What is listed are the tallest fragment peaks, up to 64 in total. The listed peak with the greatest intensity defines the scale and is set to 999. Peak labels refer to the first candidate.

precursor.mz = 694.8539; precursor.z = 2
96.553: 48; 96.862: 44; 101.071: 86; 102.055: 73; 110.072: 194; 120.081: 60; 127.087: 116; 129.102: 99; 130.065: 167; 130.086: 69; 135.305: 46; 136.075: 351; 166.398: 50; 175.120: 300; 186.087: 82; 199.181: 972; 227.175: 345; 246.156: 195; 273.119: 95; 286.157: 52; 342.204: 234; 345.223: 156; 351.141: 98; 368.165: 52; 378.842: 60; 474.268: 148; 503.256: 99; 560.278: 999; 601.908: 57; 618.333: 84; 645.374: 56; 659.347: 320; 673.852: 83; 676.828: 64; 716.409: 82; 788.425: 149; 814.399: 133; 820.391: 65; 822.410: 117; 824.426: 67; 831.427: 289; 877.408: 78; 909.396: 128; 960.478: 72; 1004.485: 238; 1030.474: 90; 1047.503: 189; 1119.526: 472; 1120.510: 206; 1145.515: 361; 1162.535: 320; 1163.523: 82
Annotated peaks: y1 +R at 175.120; y3 +GL at 345.223; y4 +E at 474.268; y5 +K[Carbamyl] at 645.374; y6 +A at 716.409; y7 +D at 831.427; y8 +E at 960.478; y9 +S at 1047.503; y10 +D at 1162.535; b2 +LL at 227.175; b3 +D at 342.204; y7-17 at 814.399; y9-17 at 1030.474; y10-17 at 1145.515; a2 at 199.181; immonium E at 102.055
Best hit: LLDSEDAK[Carbamyl]EGLR
Certainty: highly likely
Monoisotopic mass: 1387.6943 Da
Cleavages seen: 9 of 11
Measured neutral mass: 1387.693 Da

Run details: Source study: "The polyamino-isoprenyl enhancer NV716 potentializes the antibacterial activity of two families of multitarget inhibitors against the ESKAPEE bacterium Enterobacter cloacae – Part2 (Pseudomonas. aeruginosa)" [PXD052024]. Source organism: Pseudomonas aeruginosa BWHPSA046. Sample details: strain: PAO1; material: total cell lysate; extract: streptavidin enrichment of desthiobiotin-clicked proteins. Enzyme used for proteolysis: trypsin. For these measurements the instrument was Q Exactive Plus. Charge deconvolution was applied to those fragments whose charge was readable.